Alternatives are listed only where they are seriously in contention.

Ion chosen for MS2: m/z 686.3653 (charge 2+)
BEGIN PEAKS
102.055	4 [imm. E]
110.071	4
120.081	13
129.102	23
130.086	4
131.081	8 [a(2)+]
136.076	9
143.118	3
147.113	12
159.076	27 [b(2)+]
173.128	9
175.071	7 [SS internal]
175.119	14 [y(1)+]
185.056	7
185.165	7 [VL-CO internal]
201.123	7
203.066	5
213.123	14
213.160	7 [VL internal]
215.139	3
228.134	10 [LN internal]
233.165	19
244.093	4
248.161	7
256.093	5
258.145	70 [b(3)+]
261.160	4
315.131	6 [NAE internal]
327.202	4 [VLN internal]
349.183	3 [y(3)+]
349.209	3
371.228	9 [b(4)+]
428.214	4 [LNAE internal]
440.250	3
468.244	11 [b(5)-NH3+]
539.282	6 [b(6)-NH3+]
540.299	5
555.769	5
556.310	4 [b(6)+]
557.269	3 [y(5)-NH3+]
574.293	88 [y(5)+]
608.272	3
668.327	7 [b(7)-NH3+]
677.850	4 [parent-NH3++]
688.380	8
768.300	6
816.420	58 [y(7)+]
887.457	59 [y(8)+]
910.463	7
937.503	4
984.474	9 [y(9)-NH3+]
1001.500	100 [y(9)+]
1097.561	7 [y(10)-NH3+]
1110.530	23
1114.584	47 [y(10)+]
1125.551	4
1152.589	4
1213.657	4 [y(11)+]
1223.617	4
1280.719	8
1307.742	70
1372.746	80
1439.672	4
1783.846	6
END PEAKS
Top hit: SAVLNAELPQSSR
Est. probability: 0.99
PTMs: none | Elemental formula: C57H98N18O21 | Theoretical neutral mass: 1370.7154 Da | Error: +0.5 ppm | Intensity explained: 59% | Backbone bonds with an ion: 8 of 12 | Neutral mass: 1370.716 Da | Residues whose order the peaks leave open: S1-A2, E7-L8, P9-Q10

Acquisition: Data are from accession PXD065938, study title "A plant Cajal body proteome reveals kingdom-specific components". The sample derives from Nicotiana benthamiana. Sample details: material: leaf nuclear fractions and isolated Cajal bodies; extract: fluorescence-activated sorted nuclei and particles, crosslink reversed; method: label-free, Orbitrap Exploris 480, top20 HCD; pooled peak list. Proteolysis: trypsin. Fragment peaks have been charge-reduced to 1+ wherever their charge could be determined.